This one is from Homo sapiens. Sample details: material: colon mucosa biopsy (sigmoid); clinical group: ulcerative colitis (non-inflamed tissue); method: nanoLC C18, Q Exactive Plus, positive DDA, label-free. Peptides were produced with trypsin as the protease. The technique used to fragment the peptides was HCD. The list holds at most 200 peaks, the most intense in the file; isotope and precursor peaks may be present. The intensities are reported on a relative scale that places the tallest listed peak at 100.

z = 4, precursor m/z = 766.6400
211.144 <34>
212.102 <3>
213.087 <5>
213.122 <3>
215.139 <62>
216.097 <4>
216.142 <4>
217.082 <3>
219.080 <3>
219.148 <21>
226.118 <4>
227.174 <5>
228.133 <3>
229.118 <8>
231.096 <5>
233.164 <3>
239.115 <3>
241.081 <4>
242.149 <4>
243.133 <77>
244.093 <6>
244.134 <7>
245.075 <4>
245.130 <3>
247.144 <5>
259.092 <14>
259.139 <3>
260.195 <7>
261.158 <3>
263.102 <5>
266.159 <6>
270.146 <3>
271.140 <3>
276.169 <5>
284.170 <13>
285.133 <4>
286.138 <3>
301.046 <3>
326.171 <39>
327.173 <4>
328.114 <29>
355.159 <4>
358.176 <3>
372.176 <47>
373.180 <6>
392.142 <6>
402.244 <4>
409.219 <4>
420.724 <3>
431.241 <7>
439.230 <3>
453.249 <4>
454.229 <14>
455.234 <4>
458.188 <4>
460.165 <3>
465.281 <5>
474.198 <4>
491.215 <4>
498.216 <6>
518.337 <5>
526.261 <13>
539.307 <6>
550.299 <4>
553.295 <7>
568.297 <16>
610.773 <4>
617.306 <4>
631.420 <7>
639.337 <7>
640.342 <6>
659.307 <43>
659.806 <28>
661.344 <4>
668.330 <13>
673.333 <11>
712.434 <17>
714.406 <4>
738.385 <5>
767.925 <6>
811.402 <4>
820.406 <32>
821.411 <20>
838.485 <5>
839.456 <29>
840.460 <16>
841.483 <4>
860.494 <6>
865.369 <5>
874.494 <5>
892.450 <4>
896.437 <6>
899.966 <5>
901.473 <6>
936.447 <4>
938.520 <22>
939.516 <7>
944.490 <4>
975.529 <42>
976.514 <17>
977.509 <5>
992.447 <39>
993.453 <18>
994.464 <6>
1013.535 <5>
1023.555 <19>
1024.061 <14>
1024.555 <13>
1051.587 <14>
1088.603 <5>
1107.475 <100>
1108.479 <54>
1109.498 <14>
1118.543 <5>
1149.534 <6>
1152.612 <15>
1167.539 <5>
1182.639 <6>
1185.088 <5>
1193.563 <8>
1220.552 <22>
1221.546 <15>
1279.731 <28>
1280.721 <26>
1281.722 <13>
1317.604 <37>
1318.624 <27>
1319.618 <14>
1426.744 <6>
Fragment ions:
b2 243.13
a2 215.14
b3 372.18
int(PLD) 326.17
y7 839.46
y8 938.52
y4 568.30
y7 M+1 840.46
y9 1051.59
y2 284.17
b2 M+1 244.13
y5 639.34
y3 431.24
y8 M+1 939.52
y2-H2O 266.16
y10 1182.64
b3 M+1 373.18
y20²⁺ 1185.09
y19-H2O²⁺ 1118.54
int(PLD) M+1 327.17
b14-NH3²⁺ 811.40
int(TVAH) 409.22
a2 M+1 216.14
Likeliest peptide: IEEIPLDQ[+0.9840]VDIDKENEMLVTVAHFHK, probability 40% / IEEIPLDQVDIDKEN[+0.9840]EMLVTVAHFHK, probability 40% / IEEIPLDQVDIDKENEMLVTVAHFHK at M+1, probability 10%
Protein: Ubiquitin carboxyl-terminal hydrolase 7 (USP7, Q93009); Location: 972-997; Organism: Homo sapiens; Observed mass: 3062.531 Da